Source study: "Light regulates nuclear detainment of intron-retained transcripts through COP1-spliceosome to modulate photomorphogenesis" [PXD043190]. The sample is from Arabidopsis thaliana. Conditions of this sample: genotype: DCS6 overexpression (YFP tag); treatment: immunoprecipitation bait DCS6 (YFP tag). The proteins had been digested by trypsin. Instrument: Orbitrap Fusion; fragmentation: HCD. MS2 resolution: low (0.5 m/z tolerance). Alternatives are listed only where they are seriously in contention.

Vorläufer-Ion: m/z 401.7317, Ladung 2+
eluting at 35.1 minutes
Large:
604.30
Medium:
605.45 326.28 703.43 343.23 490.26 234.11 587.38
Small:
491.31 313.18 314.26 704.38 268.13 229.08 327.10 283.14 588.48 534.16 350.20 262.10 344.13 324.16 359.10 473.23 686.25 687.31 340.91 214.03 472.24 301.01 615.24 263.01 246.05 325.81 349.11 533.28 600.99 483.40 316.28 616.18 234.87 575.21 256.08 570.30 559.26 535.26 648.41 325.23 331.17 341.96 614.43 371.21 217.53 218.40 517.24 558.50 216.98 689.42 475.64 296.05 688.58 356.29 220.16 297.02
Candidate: VVNFPAR
Estimated confidence: firm
Calculated monoisotopic mass: 801.4497 Da
Backbone bonds with an ion: 4 of 6
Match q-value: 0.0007
Annotated peaks: 229.08 y2-NH3 | 313.18 b3 | 326.28 y3-NH3 | 343.23 y3 | 473.23 y4-NH3 | 490.26 y4 | 491.31 y4 13C | 587.38 y5-NH3 | 588.48 y5-NH3 13C | 604.30 y5 | 605.45 y5 13C | 703.43 y6 | 704.38 y6 13C